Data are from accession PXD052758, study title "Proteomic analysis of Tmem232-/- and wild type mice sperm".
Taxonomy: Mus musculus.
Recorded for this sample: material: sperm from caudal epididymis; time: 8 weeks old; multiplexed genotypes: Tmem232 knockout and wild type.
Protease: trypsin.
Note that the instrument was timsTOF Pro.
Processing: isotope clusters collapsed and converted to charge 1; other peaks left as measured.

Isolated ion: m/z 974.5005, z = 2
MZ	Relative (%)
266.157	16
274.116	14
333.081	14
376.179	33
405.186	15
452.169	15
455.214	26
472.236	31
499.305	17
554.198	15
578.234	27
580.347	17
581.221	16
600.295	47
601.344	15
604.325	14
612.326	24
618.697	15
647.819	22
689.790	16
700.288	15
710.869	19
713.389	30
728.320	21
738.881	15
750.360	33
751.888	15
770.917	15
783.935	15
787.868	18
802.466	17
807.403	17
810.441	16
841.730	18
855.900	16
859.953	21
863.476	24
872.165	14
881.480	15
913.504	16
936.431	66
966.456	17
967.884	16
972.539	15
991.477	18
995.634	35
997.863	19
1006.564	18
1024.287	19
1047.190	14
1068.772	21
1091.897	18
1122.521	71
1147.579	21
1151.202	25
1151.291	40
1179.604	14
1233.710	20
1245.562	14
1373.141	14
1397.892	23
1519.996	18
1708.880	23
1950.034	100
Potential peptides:
* TELQQLLSVWMQTQSR, probability 90%
Mods: none
Chemical formula: C84H138N24O27S
Precursor mass error: -1.0 ppm
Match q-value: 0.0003
Taxon: Mus musculus
Precursor neutral mass: 1946.986 Da
Stretches of unproven order: T1-Q4, M11-R16
What each peak is: 1122.521 = y(9) | 936.431 = y(7) | 600.295 = b(5) | 750.360 = y(6) | 472.236 = b(4) | 713.389 = b(6) | 455.214 = b(4)-17 | 913.504 = b(8) | 738.881 = y(12)^2+